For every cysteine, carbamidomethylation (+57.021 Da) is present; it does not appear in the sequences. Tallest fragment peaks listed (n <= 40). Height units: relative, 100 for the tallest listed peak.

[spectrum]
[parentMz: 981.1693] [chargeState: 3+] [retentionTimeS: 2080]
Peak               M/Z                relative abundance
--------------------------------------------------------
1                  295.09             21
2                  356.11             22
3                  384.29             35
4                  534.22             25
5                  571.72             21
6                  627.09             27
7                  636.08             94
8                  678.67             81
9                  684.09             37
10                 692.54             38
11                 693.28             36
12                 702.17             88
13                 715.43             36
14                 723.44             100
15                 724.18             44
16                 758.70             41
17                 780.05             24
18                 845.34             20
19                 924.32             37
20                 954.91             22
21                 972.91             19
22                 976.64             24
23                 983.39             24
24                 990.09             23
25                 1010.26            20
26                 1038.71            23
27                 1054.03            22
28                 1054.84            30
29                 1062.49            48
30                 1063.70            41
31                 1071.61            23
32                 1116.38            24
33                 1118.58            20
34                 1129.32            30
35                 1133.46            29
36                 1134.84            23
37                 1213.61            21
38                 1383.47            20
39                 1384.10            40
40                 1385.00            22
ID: WTLAQLRQTDGIIPSQAGWNK[+43.0058]GDSQK
Match confidence: very weak, 35%
Other contenders: none close
Precursor neutral mass: 2940.486 Da
Fragment ions: 723.44 y13++ | 636.08 b11++ | 1062.49 y9 | 692.54 b12++ | 1133.46 y10 | 534.22 y5 | 780.05 y14++ | 1116.38 y10-NH3 | 1213.61 b10 | 972.91 y18++

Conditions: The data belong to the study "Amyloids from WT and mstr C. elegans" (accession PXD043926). This sample is of Caenorhabditis elegans origin. The study profiles the amyloid proteome of Caenorhabditis elegans, comparing wild-type (N2) worms with an mstr strain. Amyloids were enriched from young adult worms and analysed by bottom-up proteomics. The sample: strain: N2; genotype: wild type; material: whole worms; time: young adult; extract: amyloid enrichment (water-recovered, NaCl-precipitated insoluble fraction). The digest was prepared with trypsin. The instrument was Orbitrap Fusion Lumos, and the fragmentation method was HCD. Fragment tolerance: 0.5 m/z.